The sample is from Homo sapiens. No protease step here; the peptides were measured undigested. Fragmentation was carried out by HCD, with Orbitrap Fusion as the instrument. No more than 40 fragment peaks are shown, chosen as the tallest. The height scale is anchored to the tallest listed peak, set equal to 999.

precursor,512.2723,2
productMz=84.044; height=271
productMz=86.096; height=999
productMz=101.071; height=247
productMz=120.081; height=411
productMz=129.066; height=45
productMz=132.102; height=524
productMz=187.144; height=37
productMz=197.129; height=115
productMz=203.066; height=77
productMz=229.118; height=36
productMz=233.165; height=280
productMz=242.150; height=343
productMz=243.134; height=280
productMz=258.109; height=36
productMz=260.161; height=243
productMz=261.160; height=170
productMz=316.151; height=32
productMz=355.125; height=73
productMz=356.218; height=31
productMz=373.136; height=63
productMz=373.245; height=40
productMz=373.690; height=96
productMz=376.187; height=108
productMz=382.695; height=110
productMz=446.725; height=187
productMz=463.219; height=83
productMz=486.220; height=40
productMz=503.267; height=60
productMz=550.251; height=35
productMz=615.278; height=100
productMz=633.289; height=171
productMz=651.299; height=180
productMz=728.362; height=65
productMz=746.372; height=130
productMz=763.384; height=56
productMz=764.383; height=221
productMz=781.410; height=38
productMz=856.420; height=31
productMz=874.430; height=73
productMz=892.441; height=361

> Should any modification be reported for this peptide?
The answer is no.

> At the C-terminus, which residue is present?
L/I = leucine or isoleucine.

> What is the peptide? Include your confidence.
FLDSSTLQL (prob. 99%)

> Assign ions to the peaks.
84.044 [imm Q-NH3]; 86.096 [imm L/I]; 101.071 [imm Q]; 120.081 [imm F]; 132.102 [y1+]; 203.066 [internal DS]; 229.118 [internal LD]; 233.165 [a2+]; 242.150 [y2-H2O+]; 243.134 [y2-NH3+]; 260.161 [y2+]; 261.160 [b2+]; 316.151 [internal LDS]; 356.218 [y3-NH3+]; 373.245 [y3+]; 376.187 [b3+]; 463.219 [b4+]; 503.267 [precursor-H2O++]; 550.251 [b5+]; 633.289 [b6-H2O+]; 651.299 [b6+]; 746.372 [b7-H2O+]; 763.384 [y7+]; 764.383 [b7+]; 874.430 [b8-H2O+]; 892.441 [b8+]

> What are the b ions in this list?
b2, b3, b4, b5, b6, b7 and b8.

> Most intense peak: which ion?
m/z 86.096 is labelled imm L/I, which refers to the immonium ion of leucine or isoleucine.

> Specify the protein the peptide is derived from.
Exportin-7 (XPO7, Q9UIA9), residues 256 to 264.